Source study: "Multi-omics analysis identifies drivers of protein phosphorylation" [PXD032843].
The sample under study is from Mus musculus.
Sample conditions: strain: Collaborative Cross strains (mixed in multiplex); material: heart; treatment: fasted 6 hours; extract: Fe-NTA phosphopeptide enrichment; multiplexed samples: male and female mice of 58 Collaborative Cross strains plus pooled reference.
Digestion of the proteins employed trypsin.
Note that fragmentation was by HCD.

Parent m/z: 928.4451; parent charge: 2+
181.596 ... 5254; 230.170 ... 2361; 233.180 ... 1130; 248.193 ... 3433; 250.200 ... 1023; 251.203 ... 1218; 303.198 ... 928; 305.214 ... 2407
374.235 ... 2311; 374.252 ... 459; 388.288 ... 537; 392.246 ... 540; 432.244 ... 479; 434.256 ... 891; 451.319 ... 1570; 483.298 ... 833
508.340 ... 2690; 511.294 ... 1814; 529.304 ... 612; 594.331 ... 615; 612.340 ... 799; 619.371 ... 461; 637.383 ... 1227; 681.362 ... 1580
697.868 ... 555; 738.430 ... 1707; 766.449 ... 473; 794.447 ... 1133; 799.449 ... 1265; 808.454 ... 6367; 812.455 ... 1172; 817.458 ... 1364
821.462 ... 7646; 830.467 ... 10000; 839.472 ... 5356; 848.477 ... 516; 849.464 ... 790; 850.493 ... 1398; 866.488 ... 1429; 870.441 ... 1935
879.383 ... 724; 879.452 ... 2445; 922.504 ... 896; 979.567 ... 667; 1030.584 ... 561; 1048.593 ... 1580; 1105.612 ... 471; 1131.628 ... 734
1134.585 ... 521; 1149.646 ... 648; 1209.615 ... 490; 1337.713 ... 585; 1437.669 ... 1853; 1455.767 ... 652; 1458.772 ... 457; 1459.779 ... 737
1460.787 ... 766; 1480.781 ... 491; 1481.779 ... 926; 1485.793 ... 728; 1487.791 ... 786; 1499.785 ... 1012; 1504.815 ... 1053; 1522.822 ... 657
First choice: [TMTpro]-SHT[Phospho]S[Phospho]IQTEGK[TMTpro]
Confidence: more likely than not, 80%
Alternatives: [TMTpro]-S[Phospho]HTS[Phospho]IQTEGK[TMTpro] [less likely, 15%]
Protein's organism: Mus musculus
Peaks accounted for for the leading candidate:
m/z 305.214: cleaved tag
m/z 392.246: b1+
m/z 451.319: y1+
m/z 508.340: y2+
m/z 511.294: b2-H2O+
m/z 529.304: b2+
m/z 612.340: b3-H3PO4+
m/z 619.371: y3-H2O+
m/z 637.383: y3+
m/z 738.430: y4+
m/z 848.477: y5-H2O+
m/z 849.464: y5-NH3+
m/z 866.488: y5+
m/z 879.452: p-H3PO4++
m/z 979.567: y6+
m/z 1048.593: y7-H3PO4+